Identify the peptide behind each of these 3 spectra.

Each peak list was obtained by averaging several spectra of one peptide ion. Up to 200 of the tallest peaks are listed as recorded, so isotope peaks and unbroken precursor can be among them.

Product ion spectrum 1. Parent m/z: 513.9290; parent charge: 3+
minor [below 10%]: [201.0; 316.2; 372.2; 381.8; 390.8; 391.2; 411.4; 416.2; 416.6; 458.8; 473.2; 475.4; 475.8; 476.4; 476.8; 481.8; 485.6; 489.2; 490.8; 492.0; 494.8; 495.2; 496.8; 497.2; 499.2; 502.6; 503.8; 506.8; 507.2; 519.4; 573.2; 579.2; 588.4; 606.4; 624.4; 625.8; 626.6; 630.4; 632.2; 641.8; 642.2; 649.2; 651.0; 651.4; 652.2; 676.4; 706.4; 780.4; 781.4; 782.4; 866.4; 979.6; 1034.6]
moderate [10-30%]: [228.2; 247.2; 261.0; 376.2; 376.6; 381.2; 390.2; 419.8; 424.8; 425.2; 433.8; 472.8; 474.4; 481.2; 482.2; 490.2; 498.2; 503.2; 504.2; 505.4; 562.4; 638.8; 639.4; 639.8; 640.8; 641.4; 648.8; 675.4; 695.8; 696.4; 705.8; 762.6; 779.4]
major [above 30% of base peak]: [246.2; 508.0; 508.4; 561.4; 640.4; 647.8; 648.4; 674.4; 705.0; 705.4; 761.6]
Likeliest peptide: MEKDQFSLSLDVK, 99%
Explained intensity: 45%
Stretches of unproven order: K3-D4, L10-D11, V12-K13
What each peak is: y2-H2O+ (228.2), y2+ (246.2), y7++ or b6-H2O++ (381.2), b6++ (390.2), b7-H2O++ (424.8), b7++ (433.8), y4+ (474.4), b8++ (490.2), b4+ (504.2), prec-H2O+++ (508.0), y5+ (561.4), y5+ 13C (562.4), b5+ (632.2), y11++ (640.4), b11++ (647.8), y6+ (674.4), y6+ 13C (675.4), y12++ (705.0), y7+ (761.6), y7+ 13C (762.6), b6+ (779.4), b7+ (866.4)

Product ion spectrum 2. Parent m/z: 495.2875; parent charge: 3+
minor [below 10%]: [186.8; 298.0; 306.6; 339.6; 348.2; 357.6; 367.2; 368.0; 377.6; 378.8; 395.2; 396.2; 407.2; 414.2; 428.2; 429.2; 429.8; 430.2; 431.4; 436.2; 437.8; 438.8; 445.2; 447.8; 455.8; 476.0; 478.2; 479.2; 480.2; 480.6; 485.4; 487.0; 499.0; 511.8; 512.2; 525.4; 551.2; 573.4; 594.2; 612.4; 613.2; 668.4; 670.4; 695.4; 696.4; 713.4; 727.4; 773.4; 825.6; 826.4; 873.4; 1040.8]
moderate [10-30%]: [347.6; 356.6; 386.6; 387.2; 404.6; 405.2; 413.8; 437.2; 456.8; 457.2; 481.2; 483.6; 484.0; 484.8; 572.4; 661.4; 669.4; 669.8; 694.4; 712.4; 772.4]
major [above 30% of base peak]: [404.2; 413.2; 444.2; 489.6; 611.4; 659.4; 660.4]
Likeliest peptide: QGQALITLSQPVTK, 90%
Explained intensity: 63%
Stretches of unproven order: Q1-I6, P11-K14
What each peak is: b7++ (356.6), b4-H2O+ (367.2), y7++ (386.6), b8-H2O++ (404.2), b8++ (413.2), y8++ (437.2), y4+ (444.2), y4+ 13C (445.2), b9++ (456.8), b5-NH3+ (481.2), prec-H2O+++ (489.6), y5+ (572.4), y5+ 13C (573.4), b6+ (611.4), b6+ 13C (612.4), y6+ (659.4), y6+ 13C (660.4), b13++ or y13-H2O++ (669.4), b7-H2O+ (694.4), b7-H2O+ 13C (695.4), b7+ (712.4), b7+ 13C (713.4), y7+ (772.4), y7+ 13C (773.4), b8+ (825.6), b8+ 13C (826.4)

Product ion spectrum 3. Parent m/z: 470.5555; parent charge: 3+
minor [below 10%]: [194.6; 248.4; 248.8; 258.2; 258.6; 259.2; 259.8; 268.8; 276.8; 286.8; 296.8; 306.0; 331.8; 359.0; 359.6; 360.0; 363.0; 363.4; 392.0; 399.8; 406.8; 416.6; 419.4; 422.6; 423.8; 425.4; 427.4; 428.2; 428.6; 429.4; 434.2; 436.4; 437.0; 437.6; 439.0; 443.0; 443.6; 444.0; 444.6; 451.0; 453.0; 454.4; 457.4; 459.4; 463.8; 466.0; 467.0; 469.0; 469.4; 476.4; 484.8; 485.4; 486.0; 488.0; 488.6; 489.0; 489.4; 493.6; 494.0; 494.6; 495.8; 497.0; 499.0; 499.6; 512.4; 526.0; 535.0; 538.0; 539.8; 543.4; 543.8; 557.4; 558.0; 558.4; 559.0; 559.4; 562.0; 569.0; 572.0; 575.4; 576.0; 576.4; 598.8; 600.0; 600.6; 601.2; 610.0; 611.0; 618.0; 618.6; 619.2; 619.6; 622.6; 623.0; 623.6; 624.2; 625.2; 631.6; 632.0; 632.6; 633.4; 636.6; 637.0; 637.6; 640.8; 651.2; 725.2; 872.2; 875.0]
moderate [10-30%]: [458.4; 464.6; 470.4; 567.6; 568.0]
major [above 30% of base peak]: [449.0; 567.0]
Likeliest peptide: M(ox)EFNFNDHVLK, 99%
Explained intensity: 27%
Stretches of unproven order: M1-E2, F3-D7, H8-K11
What each peak is: b7-H2O++ (449.0), b7++ (457.4), prec-H2O+++ (464.6), y9++ (567.6)

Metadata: The biological source of the sample is Danio rerio. Fragmentation = CID. Fragment tolerance: 0.5 m/z.